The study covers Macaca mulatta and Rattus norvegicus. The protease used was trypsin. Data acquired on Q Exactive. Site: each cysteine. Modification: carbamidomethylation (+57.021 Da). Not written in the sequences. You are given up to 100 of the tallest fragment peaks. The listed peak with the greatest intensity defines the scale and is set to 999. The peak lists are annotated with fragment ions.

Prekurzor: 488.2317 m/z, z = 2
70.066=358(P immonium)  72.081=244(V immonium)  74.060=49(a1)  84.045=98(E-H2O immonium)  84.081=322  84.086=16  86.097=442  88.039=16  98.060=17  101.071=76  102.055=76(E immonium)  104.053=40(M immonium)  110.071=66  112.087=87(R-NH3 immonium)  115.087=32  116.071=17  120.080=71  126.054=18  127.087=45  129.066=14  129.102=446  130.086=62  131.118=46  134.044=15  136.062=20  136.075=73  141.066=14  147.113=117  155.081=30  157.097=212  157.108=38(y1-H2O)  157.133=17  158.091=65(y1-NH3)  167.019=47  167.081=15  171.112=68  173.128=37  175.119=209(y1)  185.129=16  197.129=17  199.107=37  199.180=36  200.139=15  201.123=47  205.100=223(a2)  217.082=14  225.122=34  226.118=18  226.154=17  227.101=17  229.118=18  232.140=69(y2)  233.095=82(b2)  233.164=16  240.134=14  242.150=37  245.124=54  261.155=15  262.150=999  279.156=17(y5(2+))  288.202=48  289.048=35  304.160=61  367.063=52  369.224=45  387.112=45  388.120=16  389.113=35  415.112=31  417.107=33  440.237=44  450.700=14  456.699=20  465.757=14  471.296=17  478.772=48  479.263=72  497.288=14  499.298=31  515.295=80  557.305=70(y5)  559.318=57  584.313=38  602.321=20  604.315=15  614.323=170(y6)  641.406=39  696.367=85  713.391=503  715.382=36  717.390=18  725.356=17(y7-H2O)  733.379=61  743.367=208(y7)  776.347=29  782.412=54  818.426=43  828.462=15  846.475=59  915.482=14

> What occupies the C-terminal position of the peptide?
The residue is arginine (R).

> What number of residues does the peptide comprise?
A total of 9 residues.

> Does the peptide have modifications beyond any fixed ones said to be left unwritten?
None.

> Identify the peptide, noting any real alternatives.
* TMEGPVEGR (firm, 99%)

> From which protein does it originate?
Protein tyrosine phosphatase receptor type N (PTPRN, A0A5F7Z6Y0, Macaca mulatta), residues 388 to 396 (shared; other genes: 1).

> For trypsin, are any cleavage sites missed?
Missed cleavages: none.

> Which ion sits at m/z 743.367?
The signal at m/z 743.367 corresponds to y7, namely the last 7 residues (EGPVEGR), charge 1+.

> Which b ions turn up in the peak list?
b2.